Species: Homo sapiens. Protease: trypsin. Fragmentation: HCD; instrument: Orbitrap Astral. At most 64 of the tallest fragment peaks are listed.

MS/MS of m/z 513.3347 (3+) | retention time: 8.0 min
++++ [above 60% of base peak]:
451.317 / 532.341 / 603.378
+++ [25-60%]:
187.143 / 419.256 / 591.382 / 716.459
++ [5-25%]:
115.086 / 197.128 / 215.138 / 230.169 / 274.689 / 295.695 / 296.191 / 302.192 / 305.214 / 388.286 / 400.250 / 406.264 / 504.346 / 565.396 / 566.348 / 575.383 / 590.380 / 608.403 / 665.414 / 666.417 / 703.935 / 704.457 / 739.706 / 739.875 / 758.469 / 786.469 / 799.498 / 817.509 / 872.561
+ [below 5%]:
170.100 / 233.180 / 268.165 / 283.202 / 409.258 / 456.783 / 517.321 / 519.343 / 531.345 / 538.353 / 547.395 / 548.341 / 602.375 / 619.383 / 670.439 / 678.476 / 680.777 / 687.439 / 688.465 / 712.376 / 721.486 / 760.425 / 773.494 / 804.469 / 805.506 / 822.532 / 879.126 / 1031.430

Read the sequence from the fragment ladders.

The precursor is at m/z 513.3347, its charge is 3+, and its neutral mass is 1536.982 Da.

y series from the C-terminal end, starting value H2O + H+ (19.018):
y1 451.317: +432.299 = K(+304.21)
y2 608.403: +157.086 = R(+0.98)
y3 721.486: +113.083 = L/I
y4 822.532: +101.046 = T
Spacing between the final y ion and MH+: 715.46 = an open gap

Starting from a proton (1.007), the b series reads from the N-terminus:
b1 419.256: +418.249 = N with the terminal +304.21
b2 532.341: +113.085 = L/I
b3 603.378: +71.037 = A
b4 716.459: +113.081 = L/I
b5 817.509: +101.050 = T
Gap between the last b ion and the whole peptide (MH+, less water): 702.47 = an open gap

The spectrum matches (tmtpro)-NLAITLR(cit)K(tmtpro), whose calculated mass is 1536.985 Da. The masses do not tell L from I, so that choice is not read from the ladders.

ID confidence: 90%
Peak labels: 187.143 internal-IT-CO, 197.128 internal-IT-H2O, 215.138 internal-IT, 296.191 y2-NH3++, 305.214 cleaved tag, 419.256 b1, 451.317 y1, 504.346 a2, 532.341 b2, 575.383 a3, 591.382 y2-NH3, 603.378 b3, 608.403 y2, 688.465 a4, 704.457 y3-NH3, 716.459 b4, 721.486 y3, 799.498 b5-H2O, 805.506 y4-NH3, 817.509 b5, 822.532 y4